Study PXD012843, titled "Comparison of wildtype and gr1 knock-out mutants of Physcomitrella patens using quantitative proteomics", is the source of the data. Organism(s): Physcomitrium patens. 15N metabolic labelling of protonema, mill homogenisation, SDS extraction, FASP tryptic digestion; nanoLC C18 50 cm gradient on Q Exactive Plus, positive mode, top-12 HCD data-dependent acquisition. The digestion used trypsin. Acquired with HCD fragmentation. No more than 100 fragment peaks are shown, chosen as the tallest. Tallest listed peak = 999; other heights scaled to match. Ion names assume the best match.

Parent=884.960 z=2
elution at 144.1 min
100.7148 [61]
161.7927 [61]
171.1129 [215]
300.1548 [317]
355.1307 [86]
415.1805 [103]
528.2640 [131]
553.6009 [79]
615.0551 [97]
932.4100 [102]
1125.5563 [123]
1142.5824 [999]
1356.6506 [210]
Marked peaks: y10 = 1142.5824, y12 +DV = 1356.6506, b2 +VA = 171.1129, b3 +E = 300.1548, b5 +ID = 528.2640, y10-NH3 = 1125.5563
Proposed peptide: VAEIDVPNSLLEEQGR [0.90]
Elemental formula: C75H125N21O28
Calculated mass: 1767.9003 Da
Explained intensity: 77%
From protein: peptidylprolyl isomerase (LOC112288710, A0A7I4A568)
Location: 436-451
Species: Physcomitrium patens
Measured neutral mass: 1767.905 Da
Residues the ladder does not order: V1-A2, P7-R16